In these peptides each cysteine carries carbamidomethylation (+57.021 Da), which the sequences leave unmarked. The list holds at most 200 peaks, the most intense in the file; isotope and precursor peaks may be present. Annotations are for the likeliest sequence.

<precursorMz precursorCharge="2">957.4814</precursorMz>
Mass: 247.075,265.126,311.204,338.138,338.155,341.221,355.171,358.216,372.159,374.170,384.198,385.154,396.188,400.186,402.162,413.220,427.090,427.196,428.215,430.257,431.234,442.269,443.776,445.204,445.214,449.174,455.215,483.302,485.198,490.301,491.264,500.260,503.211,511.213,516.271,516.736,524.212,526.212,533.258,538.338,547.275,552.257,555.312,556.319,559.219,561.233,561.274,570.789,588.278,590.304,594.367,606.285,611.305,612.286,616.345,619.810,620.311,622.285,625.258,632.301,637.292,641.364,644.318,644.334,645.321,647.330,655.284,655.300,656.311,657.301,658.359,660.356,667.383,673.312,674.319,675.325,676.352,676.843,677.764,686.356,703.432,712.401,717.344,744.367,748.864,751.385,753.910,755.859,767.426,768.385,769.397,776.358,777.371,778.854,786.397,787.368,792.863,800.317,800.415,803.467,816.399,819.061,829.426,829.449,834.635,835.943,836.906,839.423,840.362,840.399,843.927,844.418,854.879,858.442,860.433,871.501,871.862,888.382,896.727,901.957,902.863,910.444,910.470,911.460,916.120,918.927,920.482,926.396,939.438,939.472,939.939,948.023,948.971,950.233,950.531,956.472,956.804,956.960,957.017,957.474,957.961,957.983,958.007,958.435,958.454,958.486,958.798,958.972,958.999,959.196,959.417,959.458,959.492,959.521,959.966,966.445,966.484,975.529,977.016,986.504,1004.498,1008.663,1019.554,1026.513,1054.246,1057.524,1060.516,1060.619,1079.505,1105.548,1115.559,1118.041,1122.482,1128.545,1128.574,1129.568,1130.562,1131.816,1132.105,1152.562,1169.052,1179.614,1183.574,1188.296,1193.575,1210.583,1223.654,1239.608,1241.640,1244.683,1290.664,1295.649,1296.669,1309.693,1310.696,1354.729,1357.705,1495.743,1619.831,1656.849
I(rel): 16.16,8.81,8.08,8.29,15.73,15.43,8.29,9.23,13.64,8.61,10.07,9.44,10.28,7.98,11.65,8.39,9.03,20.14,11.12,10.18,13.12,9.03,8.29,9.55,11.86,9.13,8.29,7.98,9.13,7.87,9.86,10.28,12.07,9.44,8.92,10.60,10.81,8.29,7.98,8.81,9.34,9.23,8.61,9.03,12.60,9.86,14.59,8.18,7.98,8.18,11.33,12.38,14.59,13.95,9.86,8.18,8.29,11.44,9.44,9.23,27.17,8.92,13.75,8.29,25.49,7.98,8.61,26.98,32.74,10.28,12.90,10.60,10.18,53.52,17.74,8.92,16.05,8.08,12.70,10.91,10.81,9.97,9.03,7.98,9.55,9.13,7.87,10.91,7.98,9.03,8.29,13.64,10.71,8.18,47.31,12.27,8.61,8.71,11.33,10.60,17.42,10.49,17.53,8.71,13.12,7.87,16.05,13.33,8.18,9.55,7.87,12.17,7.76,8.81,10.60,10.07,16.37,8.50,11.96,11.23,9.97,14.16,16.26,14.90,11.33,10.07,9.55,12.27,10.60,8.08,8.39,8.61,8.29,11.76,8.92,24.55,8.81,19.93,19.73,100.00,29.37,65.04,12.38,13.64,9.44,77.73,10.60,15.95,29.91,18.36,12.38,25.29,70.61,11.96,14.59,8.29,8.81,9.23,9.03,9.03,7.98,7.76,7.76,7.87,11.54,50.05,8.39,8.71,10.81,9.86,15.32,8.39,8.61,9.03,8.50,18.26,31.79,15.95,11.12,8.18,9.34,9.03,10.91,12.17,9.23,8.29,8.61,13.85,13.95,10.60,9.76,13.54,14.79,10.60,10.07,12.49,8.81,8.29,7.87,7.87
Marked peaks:
y6 676.352
y7 +Y 839.423
y8 +A 910.444
y9 +F 1057.524
y10 +A 1128.545
y11 +I 1241.640
y12 +I 1354.729
b5 374.170
b6 +A 445.204
b8 +DI 673.312
b9 +I 786.397
b11 +AF 1004.498
y11-H2O 1223.654
b6-H2O 427.196
b8-H2O 655.300
b9-H2O 768.385
b11-H2O 986.504
a8 645.321
prec-NH3++ 948.971
prec++ 957.474
b8 isotope 674.319
b8 2nd isotope 675.325
prec++ isotope 957.983
Shortlist:
1. GTGSAADIIAFAYEEISAK	0.90
Elemental formula: C85H132N20O30 | Monoisotopic mass: 1912.9418 Da | Backbone bonds with an ion: 9 of 18 | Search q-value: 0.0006 | Observed mass: 1912.948 Da

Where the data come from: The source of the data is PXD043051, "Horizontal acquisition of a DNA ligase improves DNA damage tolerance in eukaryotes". Organism: Adineta vaga. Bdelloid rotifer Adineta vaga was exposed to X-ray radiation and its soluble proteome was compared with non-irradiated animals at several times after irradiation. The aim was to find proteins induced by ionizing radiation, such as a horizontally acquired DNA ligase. Sample details: material: whole animal soluble protein extract. The proteins had been digested by trypsin. Acquisition instrument: timsTOF Pro.